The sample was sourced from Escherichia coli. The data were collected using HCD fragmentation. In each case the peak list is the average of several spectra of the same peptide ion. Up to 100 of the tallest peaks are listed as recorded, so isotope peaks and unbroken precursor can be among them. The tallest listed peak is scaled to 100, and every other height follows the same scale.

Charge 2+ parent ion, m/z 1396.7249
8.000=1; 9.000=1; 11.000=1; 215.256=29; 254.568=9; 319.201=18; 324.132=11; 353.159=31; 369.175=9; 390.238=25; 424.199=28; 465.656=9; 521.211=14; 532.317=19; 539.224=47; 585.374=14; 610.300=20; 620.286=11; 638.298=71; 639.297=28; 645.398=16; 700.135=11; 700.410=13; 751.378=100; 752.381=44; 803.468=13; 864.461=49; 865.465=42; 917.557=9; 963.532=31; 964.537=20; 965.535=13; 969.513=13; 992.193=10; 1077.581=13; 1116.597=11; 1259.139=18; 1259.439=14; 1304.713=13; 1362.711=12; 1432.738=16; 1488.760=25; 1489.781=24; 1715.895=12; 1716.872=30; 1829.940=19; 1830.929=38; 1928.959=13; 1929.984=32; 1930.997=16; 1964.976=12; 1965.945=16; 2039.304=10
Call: SQHADVLIVNGGLGPTSDDLSALAAATAK
Probability correct: 99%
Modifications: none
Molecular formula: C119H198N34O43
Theoretical neutral mass: 2791.4352 Da
Explained intensity: 72%
Protein: NMN amidohydrolase-like protein YfaY (yfaY, P77808)
Protein positions: 58-86
Organism: Escherichia coli
Order not shown by the fragments: S1-H3, G11-L13, G14-L20, S21-A22, T27-K29
Fragment annotation: 319.20 y3, 324.13 int. HAD, 353.16 b3, 390.24 y4, 424.20 b4, 521.21 b5-H2O, 532.32 y6, 539.22 b5, 610.30 a6, 620.29 b6-H2O, 638.30 b6, 639.30 b6 iso1, 645.40 y7, 751.38 b7, 752.38 b7 iso1, 803.47 y9, 864.46 b8, 865.47 b8 iso1, 963.53 b9, 964.54 b9 iso1, 965.54 b9 iso2, 1077.58 b10, 1116.60 b11-H2O, 1304.71 b13, 1488.76 y16, 1489.78 y16 iso1, 1715.90 y19, 1829.94 y20, 1830.93 y20 iso1